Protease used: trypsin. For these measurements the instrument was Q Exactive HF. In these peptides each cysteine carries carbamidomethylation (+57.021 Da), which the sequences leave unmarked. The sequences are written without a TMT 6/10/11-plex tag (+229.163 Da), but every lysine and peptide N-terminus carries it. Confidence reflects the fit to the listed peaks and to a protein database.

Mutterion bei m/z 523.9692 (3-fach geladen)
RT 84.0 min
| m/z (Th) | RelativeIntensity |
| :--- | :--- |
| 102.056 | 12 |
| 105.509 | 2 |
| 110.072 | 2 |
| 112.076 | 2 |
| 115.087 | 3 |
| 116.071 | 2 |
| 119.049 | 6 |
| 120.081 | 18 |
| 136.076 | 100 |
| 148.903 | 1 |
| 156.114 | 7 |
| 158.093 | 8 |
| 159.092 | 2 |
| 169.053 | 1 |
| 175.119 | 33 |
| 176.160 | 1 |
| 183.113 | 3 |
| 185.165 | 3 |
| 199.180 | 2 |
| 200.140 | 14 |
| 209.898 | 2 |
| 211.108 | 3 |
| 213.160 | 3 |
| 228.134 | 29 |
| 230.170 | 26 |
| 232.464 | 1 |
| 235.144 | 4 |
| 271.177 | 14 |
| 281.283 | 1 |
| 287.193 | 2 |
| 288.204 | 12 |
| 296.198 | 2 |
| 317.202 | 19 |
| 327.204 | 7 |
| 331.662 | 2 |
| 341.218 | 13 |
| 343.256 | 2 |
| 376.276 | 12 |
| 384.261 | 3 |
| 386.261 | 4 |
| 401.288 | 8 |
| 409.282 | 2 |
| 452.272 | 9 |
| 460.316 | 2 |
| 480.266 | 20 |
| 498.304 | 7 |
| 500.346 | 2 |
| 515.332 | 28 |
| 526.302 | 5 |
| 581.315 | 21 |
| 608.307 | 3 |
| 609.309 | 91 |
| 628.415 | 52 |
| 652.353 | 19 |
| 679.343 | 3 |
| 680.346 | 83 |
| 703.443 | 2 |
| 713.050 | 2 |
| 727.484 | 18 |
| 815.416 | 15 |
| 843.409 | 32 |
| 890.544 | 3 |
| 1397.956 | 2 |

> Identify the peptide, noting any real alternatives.
SYEAYVLNIIR, 0.99

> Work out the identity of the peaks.
imm(E) 102.06
imm(Y) 136.08
y1-NH3 158.09
y1 175.12
int(VL-CO) 185.17
int(LN-CO) 200.14
int(VL) 213.16
int(LN) 228.13
whole tag 230.17
y2-NH3 271.18
y2 288.20
b1 317.20
int(VLN) 327.20
int(LNI) 341.22
y3-NH3 384.26
y3 401.29
a2 452.27
b2 480.27
y4-NH3 498.30
y4 515.33
a3 581.32
b3 609.31
y5 628.42
a4 652.35
b4 680.35
y6 727.48
a5 815.42
b5 843.41
y7 890.54